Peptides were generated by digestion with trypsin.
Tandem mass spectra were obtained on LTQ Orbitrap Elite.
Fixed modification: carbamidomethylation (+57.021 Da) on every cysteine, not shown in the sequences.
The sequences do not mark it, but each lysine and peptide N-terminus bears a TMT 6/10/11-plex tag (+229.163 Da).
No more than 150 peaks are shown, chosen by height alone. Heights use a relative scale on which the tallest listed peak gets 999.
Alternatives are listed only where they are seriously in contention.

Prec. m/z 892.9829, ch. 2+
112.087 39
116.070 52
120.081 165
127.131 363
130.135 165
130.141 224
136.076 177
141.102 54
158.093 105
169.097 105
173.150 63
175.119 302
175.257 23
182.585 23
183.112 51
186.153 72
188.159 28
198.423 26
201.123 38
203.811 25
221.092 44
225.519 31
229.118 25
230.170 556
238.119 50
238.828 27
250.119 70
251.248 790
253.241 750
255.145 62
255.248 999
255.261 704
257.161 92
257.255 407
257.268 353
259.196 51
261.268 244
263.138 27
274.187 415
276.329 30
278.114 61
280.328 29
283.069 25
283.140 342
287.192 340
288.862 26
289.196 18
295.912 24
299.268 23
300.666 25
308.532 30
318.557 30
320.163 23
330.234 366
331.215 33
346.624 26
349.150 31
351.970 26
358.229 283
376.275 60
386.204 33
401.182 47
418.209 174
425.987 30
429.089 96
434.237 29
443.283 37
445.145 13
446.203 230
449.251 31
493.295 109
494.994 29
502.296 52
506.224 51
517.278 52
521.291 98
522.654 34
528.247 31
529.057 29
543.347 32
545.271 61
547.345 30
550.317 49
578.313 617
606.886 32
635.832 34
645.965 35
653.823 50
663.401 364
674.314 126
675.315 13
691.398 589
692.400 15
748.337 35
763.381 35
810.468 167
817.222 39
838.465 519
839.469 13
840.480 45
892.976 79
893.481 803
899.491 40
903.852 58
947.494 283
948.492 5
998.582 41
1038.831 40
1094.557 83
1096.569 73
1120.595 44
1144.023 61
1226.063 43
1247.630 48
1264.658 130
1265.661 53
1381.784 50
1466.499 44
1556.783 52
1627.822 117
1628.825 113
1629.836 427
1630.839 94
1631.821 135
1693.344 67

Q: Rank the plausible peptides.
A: GAYGLFPANYVEVR
Assignment confidence: 99%
Runners-up: none close

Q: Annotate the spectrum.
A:
  112.087 imm R-NH3
  120.081 imm F
  127.131 tag reporter
  130.135 tag reporter
  130.141 tag reporter
  136.076 imm Y
  158.093 y1-NH3
  175.119 y1
  230.170 cleaved tag
  257.161 y2-NH3
  259.196 a1
  274.187 y2
  283.140 int PAN
  287.192 b1
  330.234 a2
  349.150 int ANY
  358.229 b2
  386.204 y3-NH3
  446.203 int PANY
  493.295 a3
  502.296 y4
  506.224 int NYVE
  521.291 b3
  545.271 int PANYV
  550.317 a4
  578.313 b4
  663.401 a5
  674.314 int PANYVE
  675.315 int PANYVE 13C
  691.398 b5
  692.400 b5 13C
  810.468 a6
  838.465 b6
  839.469 b6 13C
  892.976 parent(2+)
  947.494 y8
  948.492 y8 13C
  1094.557 y9
  1120.595 b9
  1247.630 y11-NH3
  1264.658 y11
  1265.661 y11 13C

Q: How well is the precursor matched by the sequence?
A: The error is +2.9 ppm, given a calculated m/z of 892.9803.

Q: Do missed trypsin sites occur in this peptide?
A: No.

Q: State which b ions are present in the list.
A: b1, b2, b3, b4, b5, b6 and b9.